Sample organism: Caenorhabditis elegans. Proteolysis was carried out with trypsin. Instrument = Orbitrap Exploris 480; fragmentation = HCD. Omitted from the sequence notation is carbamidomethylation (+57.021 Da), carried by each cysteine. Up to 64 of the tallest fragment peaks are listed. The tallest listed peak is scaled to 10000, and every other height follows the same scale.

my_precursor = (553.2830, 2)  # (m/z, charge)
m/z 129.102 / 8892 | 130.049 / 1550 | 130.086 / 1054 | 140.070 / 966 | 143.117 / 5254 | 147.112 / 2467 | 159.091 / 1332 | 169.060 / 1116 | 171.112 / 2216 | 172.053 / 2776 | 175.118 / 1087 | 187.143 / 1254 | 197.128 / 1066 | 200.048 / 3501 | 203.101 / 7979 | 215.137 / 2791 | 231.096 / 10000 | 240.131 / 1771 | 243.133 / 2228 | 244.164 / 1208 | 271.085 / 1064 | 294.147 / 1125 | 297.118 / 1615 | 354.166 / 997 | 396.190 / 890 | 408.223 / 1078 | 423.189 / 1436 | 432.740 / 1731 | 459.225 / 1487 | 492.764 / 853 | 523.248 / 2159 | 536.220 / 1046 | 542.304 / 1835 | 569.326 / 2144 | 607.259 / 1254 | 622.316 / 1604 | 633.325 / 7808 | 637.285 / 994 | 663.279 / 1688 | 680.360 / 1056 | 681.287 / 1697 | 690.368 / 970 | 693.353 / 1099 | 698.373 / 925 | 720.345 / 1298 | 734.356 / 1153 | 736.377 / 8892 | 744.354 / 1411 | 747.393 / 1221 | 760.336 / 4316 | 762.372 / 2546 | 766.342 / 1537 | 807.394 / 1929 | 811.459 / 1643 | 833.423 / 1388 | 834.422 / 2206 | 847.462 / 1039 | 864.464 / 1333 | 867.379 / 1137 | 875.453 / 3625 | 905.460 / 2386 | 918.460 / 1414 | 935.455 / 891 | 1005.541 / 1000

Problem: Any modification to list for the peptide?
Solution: No reportable modification.

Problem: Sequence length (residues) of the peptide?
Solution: 10 residues.

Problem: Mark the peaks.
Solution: 147.112 y1, 408.223 y3, 523.248 y4, 622.316 y5, 693.353 y6, 807.394 y7, 935.455 y8, 171.112 b2, 129.102 y1-18, 130.086 y1-17, 459.225 y8-18^2, 396.190 b4-17, 143.117 a2

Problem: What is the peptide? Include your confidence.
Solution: AVQNAVDFNK
Estimated confidence: very strong

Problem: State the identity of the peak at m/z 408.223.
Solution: Peak m/z 408.223 -> y3: the last 3 residues (FNK), charge 1+.

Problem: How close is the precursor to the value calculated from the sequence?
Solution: The calculated m/z comes out at 553.2855, for an error of -4.5 ppm.

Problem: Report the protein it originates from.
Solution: PHD finger protein 10 (phf-10, Q2A950), residues 187 to 196.